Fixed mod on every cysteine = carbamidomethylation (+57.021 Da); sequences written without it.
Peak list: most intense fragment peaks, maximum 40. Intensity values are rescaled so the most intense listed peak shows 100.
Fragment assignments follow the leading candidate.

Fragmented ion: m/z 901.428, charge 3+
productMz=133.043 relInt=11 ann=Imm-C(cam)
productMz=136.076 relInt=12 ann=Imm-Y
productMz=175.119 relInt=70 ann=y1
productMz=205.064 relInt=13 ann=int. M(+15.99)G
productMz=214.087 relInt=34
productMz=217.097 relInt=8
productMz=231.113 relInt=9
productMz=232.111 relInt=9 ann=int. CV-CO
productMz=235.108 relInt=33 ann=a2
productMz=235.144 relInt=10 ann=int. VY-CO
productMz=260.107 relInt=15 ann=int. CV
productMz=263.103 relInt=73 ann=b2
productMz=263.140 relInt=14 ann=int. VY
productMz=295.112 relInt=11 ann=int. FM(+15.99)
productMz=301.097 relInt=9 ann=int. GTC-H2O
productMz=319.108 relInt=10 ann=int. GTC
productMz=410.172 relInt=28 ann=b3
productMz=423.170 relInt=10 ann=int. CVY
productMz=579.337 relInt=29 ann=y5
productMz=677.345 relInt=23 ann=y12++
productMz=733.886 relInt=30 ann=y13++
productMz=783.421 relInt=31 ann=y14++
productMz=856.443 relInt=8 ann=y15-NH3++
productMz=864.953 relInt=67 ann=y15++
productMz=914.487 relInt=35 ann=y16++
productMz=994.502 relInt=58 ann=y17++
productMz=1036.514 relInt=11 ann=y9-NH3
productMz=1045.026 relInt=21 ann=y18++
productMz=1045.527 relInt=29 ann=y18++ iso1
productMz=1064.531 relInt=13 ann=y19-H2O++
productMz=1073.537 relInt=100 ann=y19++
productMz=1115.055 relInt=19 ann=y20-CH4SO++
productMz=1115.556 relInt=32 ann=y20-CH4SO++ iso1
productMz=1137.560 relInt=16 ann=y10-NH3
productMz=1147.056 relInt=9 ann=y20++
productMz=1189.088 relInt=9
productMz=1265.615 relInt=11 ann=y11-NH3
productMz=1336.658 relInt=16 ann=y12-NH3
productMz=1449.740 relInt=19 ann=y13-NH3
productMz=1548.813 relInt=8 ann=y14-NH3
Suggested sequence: FDFM(+15.99)GTCVYVLAQTCGTRPGLHR
Certainty: 0.99
Monoisotopic mass: 2701.2563 Da | Species: Homo sapiens | Order not shown by the fragments: F1-D2, A12-R18, P19-H22

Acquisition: Sampled organism(s): Homo sapiens. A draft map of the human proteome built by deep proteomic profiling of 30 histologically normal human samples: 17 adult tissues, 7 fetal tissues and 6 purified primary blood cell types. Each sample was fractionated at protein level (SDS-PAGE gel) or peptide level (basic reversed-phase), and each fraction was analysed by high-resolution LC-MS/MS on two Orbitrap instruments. Proteolysis: trypsin. The fragments were produced by HCD.